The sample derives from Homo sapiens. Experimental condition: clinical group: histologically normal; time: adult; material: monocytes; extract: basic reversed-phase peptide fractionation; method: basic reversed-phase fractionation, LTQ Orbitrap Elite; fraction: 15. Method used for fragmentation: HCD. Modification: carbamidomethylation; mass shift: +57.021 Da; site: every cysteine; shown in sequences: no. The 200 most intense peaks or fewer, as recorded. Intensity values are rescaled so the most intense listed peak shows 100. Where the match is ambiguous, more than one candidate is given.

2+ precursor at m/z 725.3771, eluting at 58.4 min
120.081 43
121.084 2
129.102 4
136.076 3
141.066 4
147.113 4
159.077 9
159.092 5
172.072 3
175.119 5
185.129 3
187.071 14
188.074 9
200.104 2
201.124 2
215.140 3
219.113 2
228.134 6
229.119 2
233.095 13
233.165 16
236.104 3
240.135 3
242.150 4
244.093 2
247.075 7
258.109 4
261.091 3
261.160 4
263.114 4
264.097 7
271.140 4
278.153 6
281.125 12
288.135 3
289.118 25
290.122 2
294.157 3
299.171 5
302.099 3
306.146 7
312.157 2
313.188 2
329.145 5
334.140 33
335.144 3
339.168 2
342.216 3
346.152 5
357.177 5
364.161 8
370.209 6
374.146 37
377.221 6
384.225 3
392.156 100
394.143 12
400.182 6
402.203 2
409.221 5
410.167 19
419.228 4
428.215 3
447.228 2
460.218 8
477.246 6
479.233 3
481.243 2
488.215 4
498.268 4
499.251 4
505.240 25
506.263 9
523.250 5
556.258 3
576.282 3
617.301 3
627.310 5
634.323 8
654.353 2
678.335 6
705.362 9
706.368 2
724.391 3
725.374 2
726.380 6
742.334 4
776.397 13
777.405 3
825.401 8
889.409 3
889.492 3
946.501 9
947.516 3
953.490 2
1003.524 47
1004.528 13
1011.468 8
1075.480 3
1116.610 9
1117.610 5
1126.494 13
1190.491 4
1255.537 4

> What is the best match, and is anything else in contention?
N(+0.98)AFIGGLAAQEVMK, 99%

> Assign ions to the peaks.
120.081 F immonium
121.084 F immonium iso1
129.102 y1-18
147.113 y1
159.077 a2
187.071 b2
228.134 internal-IGG
242.150 internal-GLA
271.140 internal-AAQ
278.153 y2
299.171 internal-GGLA
306.146 a3
313.188 internal-GLAA
329.145 internal-AQE
334.140 b3
335.144 b3 iso1
339.168 internal-QEV-18
357.177 internal-QEV
377.221 y3
384.225 internal-LAAQ
400.182 internal-AAQE
419.228 a4
428.215 internal-AQEV
447.228 b4
488.215 internal-QEVM
506.263 y4
617.301 y5-17
634.323 y5
705.362 y6
706.368 y6 iso1
725.374 precursor(2+)
776.397 y7
777.405 y7 iso1
946.501 y9
1003.524 y10
1004.528 y10 iso1
1116.610 y11
1117.610 y11 iso1

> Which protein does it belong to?
Ubiquitin-like modifier-activating enzyme 1 (UBA1, P22314), residues 398 to 411.